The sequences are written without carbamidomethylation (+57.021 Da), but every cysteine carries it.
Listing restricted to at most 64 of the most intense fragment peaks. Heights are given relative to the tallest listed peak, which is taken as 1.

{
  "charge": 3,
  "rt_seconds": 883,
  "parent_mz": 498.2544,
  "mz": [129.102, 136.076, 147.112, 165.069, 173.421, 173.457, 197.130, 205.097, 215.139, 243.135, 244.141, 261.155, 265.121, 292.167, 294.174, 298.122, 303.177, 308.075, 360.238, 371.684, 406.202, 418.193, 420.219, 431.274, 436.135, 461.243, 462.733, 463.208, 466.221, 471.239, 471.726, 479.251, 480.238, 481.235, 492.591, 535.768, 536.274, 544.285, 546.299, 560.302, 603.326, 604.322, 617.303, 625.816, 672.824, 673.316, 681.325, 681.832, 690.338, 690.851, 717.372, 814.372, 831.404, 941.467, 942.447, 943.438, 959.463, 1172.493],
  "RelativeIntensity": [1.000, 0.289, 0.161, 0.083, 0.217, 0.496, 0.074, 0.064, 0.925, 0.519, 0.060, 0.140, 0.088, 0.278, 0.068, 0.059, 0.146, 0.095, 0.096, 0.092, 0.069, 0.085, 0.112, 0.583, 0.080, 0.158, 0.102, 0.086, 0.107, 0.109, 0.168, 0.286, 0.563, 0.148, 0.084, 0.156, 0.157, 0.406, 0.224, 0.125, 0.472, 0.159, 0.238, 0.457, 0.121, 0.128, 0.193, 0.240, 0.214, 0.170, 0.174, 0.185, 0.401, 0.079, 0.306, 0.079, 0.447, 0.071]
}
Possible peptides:
1) LEYKQNNGDAGRK (very strong)
Modifications: none
Molecular formula: C62H101N21O22
Calculated monoisotopic mass: 1491.7430 Da
Mass error: -1.1 ppm
Intensity explained: 71%
Bond coverage: 11 of 12
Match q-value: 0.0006
From protein: Major outer membrane protein (HMPREF0397_1003, D5RCR8)
Precursor neutral mass: 1491.741 Da
Order not fixed by the main ion series: G11-R12
Ions assigned: 147.112 [y1]; 360.238 [y3]; 431.274 [y4]; 546.299 [y5]; 603.326 [y6]; 717.372 [y7]; 831.404 [y8]; 959.463 [y9]; 480.238 [y9++]; 544.285 [y10++]; 625.816 [y11++]; 690.338 [y12++]; 243.135 [b2]; 406.202 [b3]; 129.102 [y1-H2O]; 814.372 [y8-NH3]; 941.467 [y9-H2O]; 942.447 [y9-NH3]; 471.239 [y9-H2O++]; 471.726 [y9-NH3++]; 535.768 [y10-NH3++]; 617.303 [y11-NH3++]; 681.325 [y12-H2O++]; 681.832 [y12-NH3++]; 215.139 [a2]; 292.167 [int(YK)]; 136.076 [Imm-Y]; 536.274 [y10-NH3++ 13C]

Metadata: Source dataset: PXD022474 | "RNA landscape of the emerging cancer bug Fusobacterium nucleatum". Material from Fusobacterium nucleatum subsp. nucleatum ATCC 23726 was analysed. The sample: strain: ATCC 23726. Protease: trypsin. Instrument: Orbitrap Fusion (fragmentation by HCD).